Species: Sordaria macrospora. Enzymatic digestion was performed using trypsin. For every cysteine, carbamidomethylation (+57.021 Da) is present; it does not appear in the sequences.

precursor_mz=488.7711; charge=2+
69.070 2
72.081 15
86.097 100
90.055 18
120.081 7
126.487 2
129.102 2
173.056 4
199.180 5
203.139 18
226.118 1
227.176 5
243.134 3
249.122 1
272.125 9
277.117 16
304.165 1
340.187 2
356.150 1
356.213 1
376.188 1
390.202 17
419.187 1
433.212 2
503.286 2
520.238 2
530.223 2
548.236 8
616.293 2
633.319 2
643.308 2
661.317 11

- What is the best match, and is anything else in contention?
  DGVFELLIA, probability 99%

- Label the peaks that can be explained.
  [(72.081, "immonium V"), (86.097, "immonium L/I"), (90.055, "y1"), (120.081, "immonium F"), (173.056, "b2"), (199.180, "LL-CO internal"), (203.139, "y2"), (227.176, "LL internal"), (243.134, "EL internal"), (249.122, "FE-CO internal"), (272.125, "b3"), (277.117, "FE internal"), (304.165, "GVF internal"), (376.188, "VFE internal"), (390.202, "FEL internal"), (419.187, "b4"), (503.286, "FELL internal"), (520.238, "a5"), (530.223, "b5-H2O"), (548.236, "b5"), (643.308, "b6-H2O"), (661.317, "b6")]

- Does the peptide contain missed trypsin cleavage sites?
  It has none.